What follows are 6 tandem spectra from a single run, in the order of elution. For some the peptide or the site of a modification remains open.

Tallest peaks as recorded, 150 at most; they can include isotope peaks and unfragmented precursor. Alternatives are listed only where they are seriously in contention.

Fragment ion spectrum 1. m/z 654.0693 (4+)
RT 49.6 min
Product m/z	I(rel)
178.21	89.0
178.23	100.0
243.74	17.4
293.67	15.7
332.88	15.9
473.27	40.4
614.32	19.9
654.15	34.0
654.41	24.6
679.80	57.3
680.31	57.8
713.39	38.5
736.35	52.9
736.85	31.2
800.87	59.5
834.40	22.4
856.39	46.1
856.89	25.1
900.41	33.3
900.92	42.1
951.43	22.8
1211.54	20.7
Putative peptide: K[GG]KDQVTAQEIFQDNHEDGPTAK
Confidence in the match: 0.50
Not ruled out: KK[GG]DQVTAQEIFQDNHEDGPTAK (0.40)
Peaks accounted for for the leading candidate: y5+ 473.27, b4+ 614.32, y12++ 679.80, y12++ 13C 680.31, b5+ 713.39, y13++ 736.35, y13++ 13C 736.85, y14++ 800.87, y15-NH3++ 856.39, y15-NH3++ 13C 856.89, y16++ 900.41, y16++ 13C 900.92, y9-NH3+ 951.43, y11+ 1211.54

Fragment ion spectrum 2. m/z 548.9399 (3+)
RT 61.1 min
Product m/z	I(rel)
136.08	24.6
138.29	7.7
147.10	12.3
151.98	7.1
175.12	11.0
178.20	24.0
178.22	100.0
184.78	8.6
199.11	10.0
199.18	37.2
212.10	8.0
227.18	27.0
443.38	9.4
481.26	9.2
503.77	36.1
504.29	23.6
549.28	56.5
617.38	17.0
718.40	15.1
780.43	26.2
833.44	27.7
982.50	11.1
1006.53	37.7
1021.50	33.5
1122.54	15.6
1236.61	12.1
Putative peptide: SGVYTMPEYLSK[GG]R
Confidence in the match: 0.90
Elemental formula: C72H113N19O23S
Share of listed intensity explained: 29%
Peaks accounted for: Imm-Y 136.08, y1+ 175.12, y7++ 503.77, y3+ 504.29, y4+ 617.38, y5+ 780.43, y7+ 1006.53

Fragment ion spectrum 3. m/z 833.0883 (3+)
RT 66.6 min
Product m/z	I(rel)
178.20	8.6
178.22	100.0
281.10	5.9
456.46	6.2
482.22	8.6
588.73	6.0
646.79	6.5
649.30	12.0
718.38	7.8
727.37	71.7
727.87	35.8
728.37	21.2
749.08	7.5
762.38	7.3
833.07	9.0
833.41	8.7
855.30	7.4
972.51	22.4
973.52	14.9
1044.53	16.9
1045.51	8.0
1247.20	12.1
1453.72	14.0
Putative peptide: GSEK[GG]SVTIQPPTGEPLLGNDSTR
Confidence in the match: 0.60
Not ruled out: something unlisted (0.40)
Peaks accounted for: y6+ 649.30, y14++ 727.37, y14++ 13C 727.87, y14++ 13C2 728.37, y7+ 762.38, y9+ 972.51, y9+ 13C 973.52, b9+ 1044.53, y14+ 1453.72

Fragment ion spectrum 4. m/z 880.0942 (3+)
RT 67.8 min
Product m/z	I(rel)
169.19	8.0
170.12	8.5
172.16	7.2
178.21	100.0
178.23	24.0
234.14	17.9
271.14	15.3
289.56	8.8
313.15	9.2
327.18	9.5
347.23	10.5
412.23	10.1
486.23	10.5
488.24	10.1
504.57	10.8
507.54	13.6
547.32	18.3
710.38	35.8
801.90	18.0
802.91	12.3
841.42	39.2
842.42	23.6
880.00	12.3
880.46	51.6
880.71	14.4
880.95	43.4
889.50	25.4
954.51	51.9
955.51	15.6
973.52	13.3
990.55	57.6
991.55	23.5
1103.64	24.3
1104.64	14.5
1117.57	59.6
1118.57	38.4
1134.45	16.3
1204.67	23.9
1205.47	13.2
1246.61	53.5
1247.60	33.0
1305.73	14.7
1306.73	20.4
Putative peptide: SK[GG]ADC[Carbamidomethyl]PTMEAQTTLTTNDIVISK
Confidence in the match: 0.90
Elemental formula: C108H184N30O42S2
Share of listed intensity explained: 27%
Peaks accounted for: y2+ 234.14, b2-NH3+ 313.15, y3+ 347.23, y8+ 889.50, y9-NH3+ 973.52, y9+ 990.55, y9+ 13C 991.55, y10+ 1103.64, y10+ 13C 1104.64, b9+ 1134.45, y11+ 1204.67, b10+ 1205.47, y12+ 1305.73, y12+ 13C 1306.73

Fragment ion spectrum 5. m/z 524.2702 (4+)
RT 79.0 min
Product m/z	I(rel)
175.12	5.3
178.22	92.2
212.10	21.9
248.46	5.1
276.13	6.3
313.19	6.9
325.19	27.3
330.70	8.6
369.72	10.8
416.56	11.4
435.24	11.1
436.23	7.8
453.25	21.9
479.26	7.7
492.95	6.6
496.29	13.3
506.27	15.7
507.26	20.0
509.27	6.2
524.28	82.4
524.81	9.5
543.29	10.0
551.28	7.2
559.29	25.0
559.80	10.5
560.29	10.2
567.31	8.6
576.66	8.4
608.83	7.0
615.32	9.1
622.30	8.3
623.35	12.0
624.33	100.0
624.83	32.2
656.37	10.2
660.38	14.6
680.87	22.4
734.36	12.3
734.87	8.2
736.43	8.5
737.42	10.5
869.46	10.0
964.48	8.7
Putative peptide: NPK[GG]GFGYVTFMHLEALR
Confidence in the match: 0.90
Elemental formula: C96H144N26O25S
Share of listed intensity explained: 15%
Peaks accounted for: y1+ 175.12, b2+ 212.10, y6++ 369.72, y7++ 435.24, b3-H2O+ 436.23, y9++ 559.29, y9++ 13C 559.80, y10++ 608.83, y7+ 869.46

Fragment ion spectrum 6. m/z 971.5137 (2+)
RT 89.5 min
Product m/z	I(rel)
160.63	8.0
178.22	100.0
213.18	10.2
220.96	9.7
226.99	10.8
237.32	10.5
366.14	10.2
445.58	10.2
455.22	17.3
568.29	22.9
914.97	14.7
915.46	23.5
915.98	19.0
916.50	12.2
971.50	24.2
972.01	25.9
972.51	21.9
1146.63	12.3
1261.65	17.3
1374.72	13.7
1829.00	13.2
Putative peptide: IPDEIIDMVK[GG]EEVVAK
Confidence in the match: 0.85
Not ruled out: something unlisted (0.15)
Elemental formula: C85H144N20O29S
Share of listed intensity explained: 27%
Peaks accounted for: b4+ 455.22, b5+ 568.29, y15++ 914.97, y7+ 916.50, y9+ 1146.63, y10+ 1261.65, y11+ 1374.72

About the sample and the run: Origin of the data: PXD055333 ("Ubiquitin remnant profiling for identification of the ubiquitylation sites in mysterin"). Taxon: Homo sapiens. Conditions of this sample: strain: HEK293T; material: cells; genotype: mysterin wild type overexpression; extract: K-ε-GG ubiquitin remnant peptide enrichment. Digested with trypsin. Spectra were recorded on Orbitrap Fusion Lumos using HCD fragmentation.